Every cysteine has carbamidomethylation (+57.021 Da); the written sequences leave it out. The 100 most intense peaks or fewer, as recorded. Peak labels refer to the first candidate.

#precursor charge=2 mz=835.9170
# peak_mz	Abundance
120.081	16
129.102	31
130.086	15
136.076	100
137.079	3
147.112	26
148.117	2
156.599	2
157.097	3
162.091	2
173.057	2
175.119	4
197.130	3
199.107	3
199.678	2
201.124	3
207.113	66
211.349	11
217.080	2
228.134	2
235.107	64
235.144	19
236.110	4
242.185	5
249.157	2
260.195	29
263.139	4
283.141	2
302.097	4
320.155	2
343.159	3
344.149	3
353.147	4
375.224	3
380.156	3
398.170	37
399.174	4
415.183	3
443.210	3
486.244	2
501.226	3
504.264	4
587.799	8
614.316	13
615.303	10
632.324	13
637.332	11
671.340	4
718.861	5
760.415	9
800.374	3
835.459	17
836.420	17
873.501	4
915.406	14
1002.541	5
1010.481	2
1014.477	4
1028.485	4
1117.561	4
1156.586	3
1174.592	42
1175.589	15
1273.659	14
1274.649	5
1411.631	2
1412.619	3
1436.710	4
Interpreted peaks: 147.112 -> y1 | 260.195 -> y2 | 375.224 -> y3 | 504.264 -> y4 | 632.324 -> y5 | 760.415 -> y6 | 873.501 -> y7 | 1002.541 -> y8 | 1117.561 -> y9 | 1174.592 -> y10 | 587.799 -> y10²⁺ | 1273.659 -> y11 | 637.332 -> y11²⁺ | 1436.710 -> y12 | 718.861 -> y12²⁺ | 235.107 -> b2 | 398.170 -> b3 | 1411.631 -> b12 | 129.102 -> y1-H2O | 130.086 -> y1-NH3 | 242.185 -> y2-H2O | 614.316 -> y5-H2O | 615.303 -> y5-NH3 | 1156.586 -> y10-H2O | 380.156 -> b3-H2O | 207.113 -> a2 | 157.097 -> internal VG | 173.057 -> internal GD | 235.144 -> internal YV-CO | 263.139 -> internal YV | 302.097 -> internal GDE | 320.155 -> internal YVG | 415.183 -> internal GDEL | 501.226 -> internal KQED | 120.081 -> immonium F | 136.076 -> immonium Y | 137.079 -> immonium Y iso1 | 148.117 -> y1 iso1 | 236.110 -> b2 iso1 | 399.174 -> b3 iso1 | 1175.589 -> y10 iso1 | 1274.649 -> y11 iso1 | 1412.619 -> b12 iso1
Top candidate: SFYVGDELKQEDIK - 99%
Chemical formula: C75H115N17O26; Error: -0.3 ppm; Matched intensity: 84%; Bond coverage: 12 of 13; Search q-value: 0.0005; Order taken from the database: S1-F2

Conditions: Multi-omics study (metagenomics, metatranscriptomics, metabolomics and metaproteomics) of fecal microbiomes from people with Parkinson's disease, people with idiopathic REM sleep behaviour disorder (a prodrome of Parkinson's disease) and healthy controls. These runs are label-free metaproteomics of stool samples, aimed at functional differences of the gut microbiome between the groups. Conditions of this sample: organism: human gut metagenome; material: feces. Protease used: trypsin. Analysis was carried out on Q Exactive HF.